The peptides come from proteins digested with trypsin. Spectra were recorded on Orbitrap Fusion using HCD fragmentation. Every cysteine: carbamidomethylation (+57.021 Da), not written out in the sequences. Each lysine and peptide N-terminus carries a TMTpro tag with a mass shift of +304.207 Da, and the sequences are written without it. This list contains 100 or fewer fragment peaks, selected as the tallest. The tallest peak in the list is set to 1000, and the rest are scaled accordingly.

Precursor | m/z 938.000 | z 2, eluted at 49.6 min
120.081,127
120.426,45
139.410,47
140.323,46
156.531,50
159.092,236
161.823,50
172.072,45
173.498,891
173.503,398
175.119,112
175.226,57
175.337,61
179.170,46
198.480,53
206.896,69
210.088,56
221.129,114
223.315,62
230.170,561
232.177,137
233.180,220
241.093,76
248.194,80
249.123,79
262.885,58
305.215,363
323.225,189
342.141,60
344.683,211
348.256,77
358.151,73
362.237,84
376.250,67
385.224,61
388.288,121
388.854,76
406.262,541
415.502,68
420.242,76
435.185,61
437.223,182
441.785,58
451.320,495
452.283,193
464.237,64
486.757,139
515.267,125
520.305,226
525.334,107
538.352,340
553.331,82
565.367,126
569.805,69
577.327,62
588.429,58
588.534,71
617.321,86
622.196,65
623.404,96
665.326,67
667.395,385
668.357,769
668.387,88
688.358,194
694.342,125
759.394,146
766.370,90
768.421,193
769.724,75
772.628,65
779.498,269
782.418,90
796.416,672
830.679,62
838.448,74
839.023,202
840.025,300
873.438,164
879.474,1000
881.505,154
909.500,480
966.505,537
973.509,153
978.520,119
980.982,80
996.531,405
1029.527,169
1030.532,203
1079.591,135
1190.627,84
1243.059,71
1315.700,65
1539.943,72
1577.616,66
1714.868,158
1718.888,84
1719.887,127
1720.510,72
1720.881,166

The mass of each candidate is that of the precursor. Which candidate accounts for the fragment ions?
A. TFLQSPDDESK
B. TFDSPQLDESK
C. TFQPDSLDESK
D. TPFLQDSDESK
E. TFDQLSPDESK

The peptide is TFDQLSPDESK (E). Number of matched b and y ions: 7 for A, 7 for B, 6 for C, 5 for D and 13 for E.

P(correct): 99%
Fragment assignments: {"y1": 451.32, "y2": 538.35, "y3": 667.40, "y4": 782.42, "y5": 879.47, "y6": 966.51, "y7": 1079.59, "b1": 406.26, "b2": 553.33, "b3": 668.36, "b4": 796.42, "b5": 909.50, "b6": 996.53, "y8-NH3": 1190.63, "b6-H2O": 978.52, "a2": 525.33, "a4": 768.42, "a5": 881.51, "imm. F": 120.08, "tag ion": 305.22}